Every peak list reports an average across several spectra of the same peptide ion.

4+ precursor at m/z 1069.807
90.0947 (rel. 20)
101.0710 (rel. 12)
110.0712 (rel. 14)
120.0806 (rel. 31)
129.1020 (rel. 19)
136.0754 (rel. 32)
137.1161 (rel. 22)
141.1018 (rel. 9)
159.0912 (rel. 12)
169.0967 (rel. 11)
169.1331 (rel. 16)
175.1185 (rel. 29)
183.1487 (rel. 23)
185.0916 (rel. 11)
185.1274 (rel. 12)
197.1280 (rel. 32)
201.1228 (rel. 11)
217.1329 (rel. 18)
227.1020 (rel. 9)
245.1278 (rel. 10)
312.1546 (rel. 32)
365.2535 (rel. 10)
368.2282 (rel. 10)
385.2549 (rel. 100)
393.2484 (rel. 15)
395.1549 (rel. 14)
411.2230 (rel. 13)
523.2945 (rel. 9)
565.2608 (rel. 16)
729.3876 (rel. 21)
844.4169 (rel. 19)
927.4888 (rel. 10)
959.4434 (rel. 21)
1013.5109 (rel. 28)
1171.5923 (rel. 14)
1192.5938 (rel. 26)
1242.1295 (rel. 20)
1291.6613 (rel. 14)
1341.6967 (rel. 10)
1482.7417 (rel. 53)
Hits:
#1 Q(pyro)GEPLGLGHSILC(cam)ARPAIGDNPFVVVLPDVVIDDASADPLR (highly likely)
Mods: cyclisation to pyroglutamate on Q1 and carbamidomethylation on C13
Chemical formula: C190H303N51O59S
Calculated monoisotopic mass: 4275.1998 Da
Share of listed intensity explained: 67%
Backbone bonds with an ion: 13 of 40
Source protein: UTP--glucose-1-phosphate uridylyltransferase (galF, P0AAB6)
Residues: 104-144
Order not shown by the fragments: Q1-P4, L5-G6, L7-I18, G19-D20, N21-F23, V26-L27, P28-V30, V31-D33, A35-D38, P39-L40
Assignments:
110.0712	imm H
120.0806	imm F
141.1018	internal PA-28
169.0967	internal PA
175.1185	y1
185.1274	internal AI
201.1228	internal SI
217.1329	internal PF-28
227.1020	internal EP
245.1278	internal PF
312.1546	internal PDV
368.2282	y3-17
385.2549	y3
395.1549	b4
411.2230	internal PDVV
565.2608	b6
729.3876	y7
844.4169	y8
927.4888	b18(2+)
1013.5109	b20(2+)
1171.5923	y11
1192.5938	b23(2+)
1242.1295	b24(2+)
1291.6613	b25(2+)
1482.7417	y14

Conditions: Biological source: Escherichia coli. Method used for fragmentation: HCD.